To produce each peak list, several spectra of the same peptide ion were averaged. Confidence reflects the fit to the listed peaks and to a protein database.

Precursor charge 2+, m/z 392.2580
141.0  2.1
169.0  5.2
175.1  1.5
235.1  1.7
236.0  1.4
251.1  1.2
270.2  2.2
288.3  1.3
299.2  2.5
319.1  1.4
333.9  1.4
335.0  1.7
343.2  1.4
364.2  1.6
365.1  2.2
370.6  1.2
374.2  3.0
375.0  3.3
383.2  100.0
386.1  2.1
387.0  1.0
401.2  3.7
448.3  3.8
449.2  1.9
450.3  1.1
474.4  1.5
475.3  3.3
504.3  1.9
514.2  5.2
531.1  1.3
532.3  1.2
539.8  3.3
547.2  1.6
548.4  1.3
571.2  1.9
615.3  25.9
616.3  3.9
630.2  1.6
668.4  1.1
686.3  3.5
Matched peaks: a2 141.0, b2 169.0, b4-H2O 365.1, y3 401.2, y4 514.2, y5 615.3, y5 iso1 616.3, y6 686.3
Best hit: PATIILR - 0.99
Cleavages seen: 4 of 6 | Species: Escherichia coli | Stretches of unproven order: I5-R7

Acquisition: Origin (species): Escherichia coli. Tandem mass spectra were obtained by CID. Low-resolution MS/MS; allow 0.5 m/z on fragment masses.